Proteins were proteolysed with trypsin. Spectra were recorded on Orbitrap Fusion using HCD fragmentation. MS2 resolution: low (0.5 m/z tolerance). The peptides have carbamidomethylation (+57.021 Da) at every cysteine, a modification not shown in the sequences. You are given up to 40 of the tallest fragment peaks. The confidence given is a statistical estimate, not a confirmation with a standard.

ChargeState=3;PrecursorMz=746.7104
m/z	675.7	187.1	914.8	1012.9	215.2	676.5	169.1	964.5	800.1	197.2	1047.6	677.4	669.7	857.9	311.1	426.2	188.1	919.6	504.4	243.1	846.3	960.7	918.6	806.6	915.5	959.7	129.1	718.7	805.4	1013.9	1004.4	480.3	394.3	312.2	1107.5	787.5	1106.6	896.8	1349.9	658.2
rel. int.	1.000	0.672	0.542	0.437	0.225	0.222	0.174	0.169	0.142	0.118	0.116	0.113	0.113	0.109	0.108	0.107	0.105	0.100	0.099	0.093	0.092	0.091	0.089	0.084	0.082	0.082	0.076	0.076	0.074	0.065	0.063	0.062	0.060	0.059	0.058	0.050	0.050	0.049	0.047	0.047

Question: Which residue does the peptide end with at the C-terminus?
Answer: Lysine (K)

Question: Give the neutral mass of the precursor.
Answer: It comes to 2237.109 Da, via (m/z − 1.00728) × 3.

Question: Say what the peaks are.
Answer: 504.4 y5 | 805.4 y8 +EGD | 918.6 y9 +L | 1047.6 y10 +E | 718.7 y14(2+) | 800.1 y15(2+) +Y | 857.9 y16(2+) +D | 914.8 y17(2+) +N | 1012.9 y19(2+) +PV | 675.7 y19(3+) | 215.2 b2 +TL | 896.8 b17(2+) | 129.1 y1-H2O | 787.5 y8-H2O | 197.2 b2-H2O | 187.1 a2 | 669.7 y19-H2O(3+) or y19-NH3(3+)

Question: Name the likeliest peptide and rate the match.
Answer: TLPVNDYSSTIELEGDGAKTK (confident)

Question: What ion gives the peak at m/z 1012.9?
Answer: The ion y19(2+) gives the peak at m/z 1012.9; it corresponds to the last 19 residues (PVNDYSSTIELEGDGAKTK), charge 2+.

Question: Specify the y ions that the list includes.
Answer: y5, y8, y9, y10, y14, y15, y16, y17 and y19.

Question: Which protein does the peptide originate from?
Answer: MxaD family protein (TK0001_4135, A0A2N9ATS0), residues 119 to 139 (shared; other genes: 2).

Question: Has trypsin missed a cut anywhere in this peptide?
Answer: 1 in total, after K19.